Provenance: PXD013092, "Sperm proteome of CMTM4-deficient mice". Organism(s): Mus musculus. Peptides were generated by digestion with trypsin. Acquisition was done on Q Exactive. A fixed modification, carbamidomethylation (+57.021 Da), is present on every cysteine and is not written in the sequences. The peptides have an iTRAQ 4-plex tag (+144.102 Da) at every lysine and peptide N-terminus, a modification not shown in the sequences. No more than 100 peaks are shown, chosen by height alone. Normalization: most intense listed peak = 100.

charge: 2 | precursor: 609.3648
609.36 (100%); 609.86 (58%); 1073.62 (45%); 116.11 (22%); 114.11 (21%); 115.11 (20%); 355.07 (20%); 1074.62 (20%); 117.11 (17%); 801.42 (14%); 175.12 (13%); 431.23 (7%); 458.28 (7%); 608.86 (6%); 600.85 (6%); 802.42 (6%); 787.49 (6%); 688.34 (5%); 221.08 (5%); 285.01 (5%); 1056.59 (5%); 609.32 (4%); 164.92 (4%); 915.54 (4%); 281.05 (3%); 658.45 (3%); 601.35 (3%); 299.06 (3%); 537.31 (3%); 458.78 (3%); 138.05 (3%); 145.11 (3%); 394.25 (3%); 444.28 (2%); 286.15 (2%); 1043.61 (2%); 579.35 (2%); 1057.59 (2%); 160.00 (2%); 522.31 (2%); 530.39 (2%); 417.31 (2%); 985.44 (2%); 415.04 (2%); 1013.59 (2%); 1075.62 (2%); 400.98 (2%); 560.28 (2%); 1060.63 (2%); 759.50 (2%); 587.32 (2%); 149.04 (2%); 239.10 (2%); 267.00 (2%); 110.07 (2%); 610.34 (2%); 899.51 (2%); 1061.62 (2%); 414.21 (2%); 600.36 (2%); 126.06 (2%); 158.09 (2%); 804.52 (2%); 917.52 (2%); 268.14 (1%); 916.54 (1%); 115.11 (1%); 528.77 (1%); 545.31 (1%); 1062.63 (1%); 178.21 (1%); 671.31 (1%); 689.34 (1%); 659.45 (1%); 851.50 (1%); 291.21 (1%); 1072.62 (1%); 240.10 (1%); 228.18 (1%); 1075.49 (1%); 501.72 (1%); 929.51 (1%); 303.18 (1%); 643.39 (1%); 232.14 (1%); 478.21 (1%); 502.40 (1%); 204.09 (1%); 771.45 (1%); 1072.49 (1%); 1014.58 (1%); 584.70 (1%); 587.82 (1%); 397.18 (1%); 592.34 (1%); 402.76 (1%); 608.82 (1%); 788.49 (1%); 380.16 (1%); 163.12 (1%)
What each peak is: 114.11 tag reporter | 115.11 tag reporter | 115.11 tag reporter | 116.11 tag reporter | 117.11 tag reporter | 145.11 whole tag | 158.09 y1-17 | 175.12 y1 | 286.15 y2-17 | 303.18 y2 | 394.25 b4^2 | 414.21 y3-17 | 417.31 b1 | 431.23 y3 | 458.28 b5^2 | 458.78 b5^2+i | 502.40 a2 | 522.31 b6^2 | 530.39 b2 | 560.28 y4 | 600.36 precursor-18^2 | 600.85 precursor-17^2 | 601.35 precursor-17^2+i | 609.36 precursor^2 | 609.86 precursor^2+i | 658.45 b3 | 659.45 b3+i | 671.31 y5-17 | 688.34 y5 | 689.34 y5+i | 759.50 a4 | 787.49 b4 | 788.49 b4+i | 801.42 y6 | 802.42 y6+i | 915.54 b5 | 916.54 b5+i | 1043.61 b6
Leading candidate: KLQEQQR
Confidence in the match: 99%
Molecular formula: C46[13C]6H92N16[15N]2O15 | Calculated monoisotopic mass: 1216.7132 Da | Intensity explained: 64% | Cleavages seen: 6 of 6 | Residues whose order the peaks leave open: none